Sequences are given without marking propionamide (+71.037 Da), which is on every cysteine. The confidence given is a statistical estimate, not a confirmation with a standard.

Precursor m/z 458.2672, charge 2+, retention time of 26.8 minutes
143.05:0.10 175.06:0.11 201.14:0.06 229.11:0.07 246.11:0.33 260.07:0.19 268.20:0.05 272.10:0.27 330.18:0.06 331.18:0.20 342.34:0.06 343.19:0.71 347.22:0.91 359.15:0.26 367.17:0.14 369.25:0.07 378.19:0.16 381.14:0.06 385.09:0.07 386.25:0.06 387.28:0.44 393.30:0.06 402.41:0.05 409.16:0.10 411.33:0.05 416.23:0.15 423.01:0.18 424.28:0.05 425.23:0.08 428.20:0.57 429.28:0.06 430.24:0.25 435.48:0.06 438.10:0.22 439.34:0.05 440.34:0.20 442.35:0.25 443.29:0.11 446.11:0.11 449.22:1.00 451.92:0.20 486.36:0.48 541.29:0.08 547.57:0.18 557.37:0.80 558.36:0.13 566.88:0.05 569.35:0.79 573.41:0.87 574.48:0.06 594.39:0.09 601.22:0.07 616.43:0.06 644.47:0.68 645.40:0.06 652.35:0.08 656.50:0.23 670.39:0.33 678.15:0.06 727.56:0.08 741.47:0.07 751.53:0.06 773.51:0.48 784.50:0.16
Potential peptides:
1. AAEAILTAR, high
Elemental formula: C39H70N12O13
Calculated mass: 914.5185 Da
Explained intensity: 54%
Measured neutral mass: 914.520 Da
Residues the ladder does not order: none
Fragment assignments: 175.06 is y1 +R, 246.11 is y2 +A, 347.22 is y3 +T, 573.41 is y5 +IL, 644.47 is y6 +A, 773.51 is y7 +E, 387.28 is y7++, 423.01 is y8++ +A, 143.05 is b2 +AA, 272.10 is b3 +E, 343.19 is b4 +A, 569.35 is b6 +IL, 670.39 is b7 +T, 741.47 is b8 +A, 229.11 is y2-NH3, 330.18 is y3-NH3, 652.35 is b7-H2O, 449.22 is precursor-H2O++, 574.48 is y5 isotope, 645.40 is y6 isotope

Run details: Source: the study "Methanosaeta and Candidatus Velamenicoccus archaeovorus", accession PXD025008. Conditions of this sample: run type: fraction series; organism: Methanosaeta and Candidatus Velamenicoccus archaeovorus (enrichment culture); material: cells; medium: methanogenic medium with limonene as carbon source; extract: 10 000 S pellet (10kS cells); fraction: gel slice 02. Peptides were produced with trypsin as the protease. Mass spectrometer: LTQ Orbitrap Velos. Fragmentation method: CID. MS2 resolution: low (0.5 m/z tolerance).